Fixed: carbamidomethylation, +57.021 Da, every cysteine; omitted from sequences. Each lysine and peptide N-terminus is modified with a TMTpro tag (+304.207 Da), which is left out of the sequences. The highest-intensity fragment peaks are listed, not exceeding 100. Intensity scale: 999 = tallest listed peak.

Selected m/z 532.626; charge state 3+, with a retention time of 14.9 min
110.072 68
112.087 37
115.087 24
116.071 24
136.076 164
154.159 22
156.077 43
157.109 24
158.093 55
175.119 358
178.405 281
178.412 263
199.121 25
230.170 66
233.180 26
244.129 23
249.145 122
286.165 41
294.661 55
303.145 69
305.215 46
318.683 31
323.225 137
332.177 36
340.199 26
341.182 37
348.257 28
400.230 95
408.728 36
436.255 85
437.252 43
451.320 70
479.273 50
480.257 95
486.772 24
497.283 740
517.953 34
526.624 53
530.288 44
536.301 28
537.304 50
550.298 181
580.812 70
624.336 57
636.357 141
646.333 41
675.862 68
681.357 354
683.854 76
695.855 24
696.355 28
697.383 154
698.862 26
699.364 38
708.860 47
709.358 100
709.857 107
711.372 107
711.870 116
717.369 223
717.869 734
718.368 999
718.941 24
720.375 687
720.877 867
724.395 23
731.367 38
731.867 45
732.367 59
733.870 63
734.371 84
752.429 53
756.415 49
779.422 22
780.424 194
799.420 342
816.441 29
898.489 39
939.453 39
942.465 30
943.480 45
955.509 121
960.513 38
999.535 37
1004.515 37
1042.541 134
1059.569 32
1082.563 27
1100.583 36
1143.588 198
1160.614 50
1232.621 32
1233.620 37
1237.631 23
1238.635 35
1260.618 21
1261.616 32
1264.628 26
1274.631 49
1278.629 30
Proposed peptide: MTSGVYRPPGAR
Chance of being right: 99%
Modified residues: only the fixed ones
Elemental formula: C63[13C]7H115N19[15N]2O19S
Monoisotopic mass: 1594.8574 Da
Bond coverage: 10 of 11
Protein match: Protein CDV3 homolog (CDV3, Q9UKY7)
Observed mass: 1594.856 Da
Termini: one end was not made by the enzyme
Peak assignments:
112.09  imm R-17
136.08  imm Y
157.11  y(1)-18
158.09  y(1)-17
175.12  y(1)
244.13  internal-SGV
249.15  y(5)^2+
305.22  tag ion
318.68  y(6)-17^2+
400.23  y(4)
408.73  y(7)^2+
436.26  b(1)
480.26  y(5)-17
486.77  y(9)^2+
497.28  y(5)
526.62  parent-18^3+
530.29  y(10)^2+
537.30  b(2)
550.30  b(7)^2+
580.81  y(11)^2+
624.34  b(3)
636.36  y(6)-17
675.86  b(10)^2+
681.36  b(4)
752.43  a(5)
780.42  b(5)
799.42  y(7)-17
816.44  y(7)
898.49  y(8)-17
943.48  b(6)
955.51  y(9)-17
1042.54  y(10)-17
1059.57  y(10)
1082.56  b(7)-17
1143.59  y(11)-17
1160.61  y(11)

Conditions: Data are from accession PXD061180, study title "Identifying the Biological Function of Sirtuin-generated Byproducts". Species: Homo sapiens. Sample conditions: strain: HCT116; material: cell lysate; extract: soluble fraction after 48-58 °C heat gradient; multiplexed treatments: water control, O-acetyl-ADP-ribose, ADP-ribose, nicotinamide, NAD, AMP (1 mM each). The digestion used trypsin. Recorded with HCD fragmentation (instrument: Orbitrap Fusion Lumos).